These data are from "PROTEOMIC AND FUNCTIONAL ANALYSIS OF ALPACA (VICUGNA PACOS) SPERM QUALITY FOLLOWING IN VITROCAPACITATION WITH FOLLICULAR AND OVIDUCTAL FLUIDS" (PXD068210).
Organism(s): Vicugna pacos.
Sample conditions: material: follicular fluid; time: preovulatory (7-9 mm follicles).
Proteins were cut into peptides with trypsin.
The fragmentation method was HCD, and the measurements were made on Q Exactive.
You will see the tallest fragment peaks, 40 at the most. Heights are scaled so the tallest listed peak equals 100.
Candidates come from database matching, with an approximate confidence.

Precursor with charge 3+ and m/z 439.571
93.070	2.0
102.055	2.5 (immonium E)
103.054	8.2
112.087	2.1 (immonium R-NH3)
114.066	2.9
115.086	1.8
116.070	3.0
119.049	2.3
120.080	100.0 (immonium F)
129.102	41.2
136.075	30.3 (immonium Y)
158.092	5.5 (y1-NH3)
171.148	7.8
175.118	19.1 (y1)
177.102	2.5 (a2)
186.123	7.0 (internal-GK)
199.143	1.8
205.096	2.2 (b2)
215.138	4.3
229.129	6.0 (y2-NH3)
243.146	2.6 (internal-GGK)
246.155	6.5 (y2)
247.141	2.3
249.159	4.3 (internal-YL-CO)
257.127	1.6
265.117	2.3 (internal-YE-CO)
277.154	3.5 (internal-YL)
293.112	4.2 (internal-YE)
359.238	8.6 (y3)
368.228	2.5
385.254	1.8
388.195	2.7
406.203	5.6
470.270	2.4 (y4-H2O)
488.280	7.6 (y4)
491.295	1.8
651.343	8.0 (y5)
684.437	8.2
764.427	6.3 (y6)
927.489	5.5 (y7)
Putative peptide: FGGKYLYEIAR
Probability: 99%
Other possibilities: n/a
Mods: none | Formula: C63H93N15O16 | Protein match: Albumin (ALB, A0A6I9IHM8) | Protein's organism: Vicugna pacos | Neutral mass: 1315.691 Da | Order taken from the database: F1-G2, G3-K4